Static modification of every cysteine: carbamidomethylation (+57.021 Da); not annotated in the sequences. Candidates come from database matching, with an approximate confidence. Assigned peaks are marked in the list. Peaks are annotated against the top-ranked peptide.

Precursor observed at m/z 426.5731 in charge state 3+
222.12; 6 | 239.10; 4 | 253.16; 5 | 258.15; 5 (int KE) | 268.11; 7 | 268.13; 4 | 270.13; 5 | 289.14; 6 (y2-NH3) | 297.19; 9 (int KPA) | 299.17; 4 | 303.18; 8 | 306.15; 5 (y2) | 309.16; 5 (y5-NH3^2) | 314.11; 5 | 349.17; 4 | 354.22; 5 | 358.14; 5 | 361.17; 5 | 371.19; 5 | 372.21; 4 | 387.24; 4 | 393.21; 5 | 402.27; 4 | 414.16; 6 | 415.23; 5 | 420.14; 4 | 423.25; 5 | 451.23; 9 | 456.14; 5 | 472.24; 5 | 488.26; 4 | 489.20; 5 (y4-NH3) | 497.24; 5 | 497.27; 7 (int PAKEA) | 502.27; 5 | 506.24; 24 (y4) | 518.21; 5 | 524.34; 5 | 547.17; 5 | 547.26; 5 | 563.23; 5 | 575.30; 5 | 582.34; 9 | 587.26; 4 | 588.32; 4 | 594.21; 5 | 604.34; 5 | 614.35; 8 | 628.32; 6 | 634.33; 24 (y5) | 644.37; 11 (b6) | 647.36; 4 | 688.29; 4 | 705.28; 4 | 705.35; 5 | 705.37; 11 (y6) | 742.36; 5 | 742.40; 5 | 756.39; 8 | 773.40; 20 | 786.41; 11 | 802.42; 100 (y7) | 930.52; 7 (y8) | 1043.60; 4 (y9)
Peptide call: AYLKPAKEAMR (high)
Elemental formula: C57H96N16O15S; Precursor mass error: +1.0 ppm; Explained intensity: 44%; Bonds covered: 7 of 10; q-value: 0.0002; From protein: Fructose-1,6-bisphosphate aldolase (CCNA_03360, A0A0H3CBD8); Organism: Caulobacter vibrioides; Precursor neutral mass: 1276.697 Da; Order taken from the database: A1-Y2, E8-A9, M10-R11

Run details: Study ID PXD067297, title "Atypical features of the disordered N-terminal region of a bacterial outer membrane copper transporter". Sample species: Caulobacter vibrioides NA1000. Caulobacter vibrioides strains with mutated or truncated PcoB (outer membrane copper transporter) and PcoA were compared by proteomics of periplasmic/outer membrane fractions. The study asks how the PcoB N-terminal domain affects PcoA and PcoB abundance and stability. Conditions of this sample: strain: NA1000; medium: PYE. Protease for the digest: trypsin. MS/MS acquired on timsTOF Pro.